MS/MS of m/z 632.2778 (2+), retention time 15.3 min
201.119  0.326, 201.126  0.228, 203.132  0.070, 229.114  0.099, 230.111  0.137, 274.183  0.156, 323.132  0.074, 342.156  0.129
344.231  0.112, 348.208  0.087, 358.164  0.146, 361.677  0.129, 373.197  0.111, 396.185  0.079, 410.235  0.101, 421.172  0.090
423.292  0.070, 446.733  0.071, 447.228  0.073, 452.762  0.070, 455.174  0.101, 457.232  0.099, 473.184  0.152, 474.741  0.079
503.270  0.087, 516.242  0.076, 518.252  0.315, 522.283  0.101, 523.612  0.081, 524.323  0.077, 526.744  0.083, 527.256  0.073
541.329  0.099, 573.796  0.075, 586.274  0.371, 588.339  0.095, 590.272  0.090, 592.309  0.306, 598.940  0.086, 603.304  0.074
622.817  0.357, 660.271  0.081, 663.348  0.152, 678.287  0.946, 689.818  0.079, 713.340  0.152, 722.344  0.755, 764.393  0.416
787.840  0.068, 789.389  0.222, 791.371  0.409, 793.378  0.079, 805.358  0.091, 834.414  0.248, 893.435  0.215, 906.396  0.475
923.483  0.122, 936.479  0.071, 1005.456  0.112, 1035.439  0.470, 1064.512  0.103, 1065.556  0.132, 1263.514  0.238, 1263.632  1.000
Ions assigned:
* 201.126 = a2
* 229.114 = b2
* 274.183 = y2
* 358.164 = b3
* 396.185 = y6++
* 455.174 = b4-H2O
* 473.184 = b4
* 518.252 = y4
* 586.274 = b5
* 660.271 = y5-H2O
* 678.287 = y5
* 791.371 = y6
* 906.396 = y7
* 1035.439 = y8
Interpretation: DLEDLC(cam)EDVR
Estimated confidence: very strong
Not ruled out: nothing close
Modified residues: carbamidomethylation on C6
Formula: C50H82N14O22S
Theoretical neutral mass: 1262.5449 Da
Share of listed intensity explained: 34%
Protein match: Spindle pole component BBP1 (BBP1, Q12365)
Protein's organism: Saccharomyces cerevisiae

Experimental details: Sample species: Saccharomyces cerevisiae. Conditions of this sample: strain: BY4741; material: isolated vacuoles; genotype: vps35 deletion; time: stationary phase. Digestion was done with trypsin. Instrument for these spectra: timsTOF Pro.